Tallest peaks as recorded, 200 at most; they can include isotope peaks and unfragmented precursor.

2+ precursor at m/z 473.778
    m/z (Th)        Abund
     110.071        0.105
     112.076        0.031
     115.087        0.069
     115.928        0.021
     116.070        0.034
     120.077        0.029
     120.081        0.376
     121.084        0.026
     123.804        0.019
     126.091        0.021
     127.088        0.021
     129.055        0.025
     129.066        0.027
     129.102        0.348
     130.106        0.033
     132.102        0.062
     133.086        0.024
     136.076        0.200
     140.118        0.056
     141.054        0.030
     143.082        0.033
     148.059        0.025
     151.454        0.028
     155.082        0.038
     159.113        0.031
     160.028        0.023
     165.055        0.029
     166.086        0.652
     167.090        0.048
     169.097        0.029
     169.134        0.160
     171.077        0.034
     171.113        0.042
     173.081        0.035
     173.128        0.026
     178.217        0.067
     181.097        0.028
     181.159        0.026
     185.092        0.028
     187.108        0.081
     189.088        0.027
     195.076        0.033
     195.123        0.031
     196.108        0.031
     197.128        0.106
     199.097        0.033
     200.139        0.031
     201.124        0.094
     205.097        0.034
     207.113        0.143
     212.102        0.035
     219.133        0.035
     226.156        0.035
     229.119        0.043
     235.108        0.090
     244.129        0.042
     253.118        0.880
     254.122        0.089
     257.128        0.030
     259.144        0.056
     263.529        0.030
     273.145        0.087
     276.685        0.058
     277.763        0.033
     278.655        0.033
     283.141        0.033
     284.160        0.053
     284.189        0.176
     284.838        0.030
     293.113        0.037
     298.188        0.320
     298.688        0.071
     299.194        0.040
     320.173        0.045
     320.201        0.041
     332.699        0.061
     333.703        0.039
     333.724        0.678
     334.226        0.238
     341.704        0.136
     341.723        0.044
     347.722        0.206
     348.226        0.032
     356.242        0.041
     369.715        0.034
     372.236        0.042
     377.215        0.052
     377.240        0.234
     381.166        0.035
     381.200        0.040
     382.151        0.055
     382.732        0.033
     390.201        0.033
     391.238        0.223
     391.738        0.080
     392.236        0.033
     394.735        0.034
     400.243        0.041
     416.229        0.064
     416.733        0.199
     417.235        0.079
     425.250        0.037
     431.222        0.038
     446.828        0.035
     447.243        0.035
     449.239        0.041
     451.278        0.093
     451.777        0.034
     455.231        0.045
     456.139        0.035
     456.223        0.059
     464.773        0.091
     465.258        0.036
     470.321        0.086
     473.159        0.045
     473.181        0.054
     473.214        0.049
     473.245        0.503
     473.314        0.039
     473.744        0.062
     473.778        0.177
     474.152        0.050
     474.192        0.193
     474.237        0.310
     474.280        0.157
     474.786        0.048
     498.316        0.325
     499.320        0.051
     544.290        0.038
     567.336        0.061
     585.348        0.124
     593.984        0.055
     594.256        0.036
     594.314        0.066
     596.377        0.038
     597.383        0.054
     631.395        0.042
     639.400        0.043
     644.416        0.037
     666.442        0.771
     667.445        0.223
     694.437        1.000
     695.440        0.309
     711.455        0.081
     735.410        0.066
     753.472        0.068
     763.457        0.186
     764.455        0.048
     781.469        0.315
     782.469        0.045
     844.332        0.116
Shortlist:
- AKRAAPVSF (0.99)
Theoretical neutral mass: 945.5396 Da; Explained intensity: 49%; Cleavages seen: 6 of 8; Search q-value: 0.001; Taxon: Homo sapiens
Fragment annotation:
ion	m/z
internal-AA-CO	115.087
imm. F	120.081
imm. F isotope	121.084
internal-AA	143.082
internal-VS-CO	159.113
y1	166.086
y1 isotope	167.090
internal-AP	169.097
internal-PV-CO	169.134
internal-VS	187.108
internal-PV	197.128
b2	200.139
y2-H2O	235.108
y2	253.118
y2 isotope	254.122
internal-PVS	284.160
b6^2+	298.188
b6^2+ isotope	298.688
b7^2+	347.722
b7^2+ isotope	348.226
b3	356.242
b8^2+	391.238
b8^2+ isotope	391.738
b8^2+ 2nd isotope	392.236
y4	449.239
precursor-H2O^2+	464.773
a5	470.321
precursor^2+	473.778
b5	498.316
b5 isotope	499.320
a7	666.442
a7 isotope	667.445
b7	694.437
b7 isotope	695.440
a8	753.472
b8-H2O	763.457
b8-H2O isotope	764.455
b8	781.469
b8 isotope	782.469

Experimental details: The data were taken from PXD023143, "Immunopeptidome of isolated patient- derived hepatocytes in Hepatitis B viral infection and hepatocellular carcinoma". This sample is of Homo sapiens origin. Sample conditions: extract: HLA-I bound peptides (immunoprecipitation). No enzymatic digestion preceded the measurement of these peptides. The peptide ions were fragmented by HCD; the mass spectrometer was Orbitrap Fusion Lumos.